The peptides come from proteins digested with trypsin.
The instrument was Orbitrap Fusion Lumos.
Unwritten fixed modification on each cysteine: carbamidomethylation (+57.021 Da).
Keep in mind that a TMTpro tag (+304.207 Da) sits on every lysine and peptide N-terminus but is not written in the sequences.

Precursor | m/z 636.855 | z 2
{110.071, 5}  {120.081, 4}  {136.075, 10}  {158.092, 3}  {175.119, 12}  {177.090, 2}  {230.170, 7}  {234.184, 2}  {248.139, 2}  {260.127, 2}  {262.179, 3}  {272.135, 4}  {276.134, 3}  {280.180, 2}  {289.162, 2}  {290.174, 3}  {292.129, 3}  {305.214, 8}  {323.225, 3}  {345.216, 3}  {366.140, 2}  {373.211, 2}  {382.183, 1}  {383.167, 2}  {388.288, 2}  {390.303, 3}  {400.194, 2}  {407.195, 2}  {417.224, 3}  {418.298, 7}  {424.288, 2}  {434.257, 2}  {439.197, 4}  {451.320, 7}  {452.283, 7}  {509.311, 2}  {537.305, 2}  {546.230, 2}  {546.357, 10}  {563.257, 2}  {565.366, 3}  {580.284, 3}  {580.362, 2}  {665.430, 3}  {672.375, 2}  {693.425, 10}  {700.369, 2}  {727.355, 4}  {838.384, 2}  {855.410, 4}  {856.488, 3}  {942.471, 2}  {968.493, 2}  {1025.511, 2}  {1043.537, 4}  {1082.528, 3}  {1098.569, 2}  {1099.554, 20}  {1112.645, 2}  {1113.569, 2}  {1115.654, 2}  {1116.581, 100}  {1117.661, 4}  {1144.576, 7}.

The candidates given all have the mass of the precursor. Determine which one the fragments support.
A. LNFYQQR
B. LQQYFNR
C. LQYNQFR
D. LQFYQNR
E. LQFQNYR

(D)
Matching b and y ions: 4 for A, 7 for B, 6 for C, 10 for D and 8 for E.

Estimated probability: 99%
Peak labels:
120.08	immonium F
136.08	immonium Y
158.09	y1-NH3
175.12	y1
272.14	y2-NH3
289.16	y2
305.21	tag ion
390.30	a1
400.19	y3-NH3
417.22	y3
418.30	b1
439.20	internal QFY
546.36	b2
563.26	y4-NH3
580.28	y4
665.43	a3
693.43	b3
727.36	y5
838.38	y6-NH3
855.41	y6
856.49	b4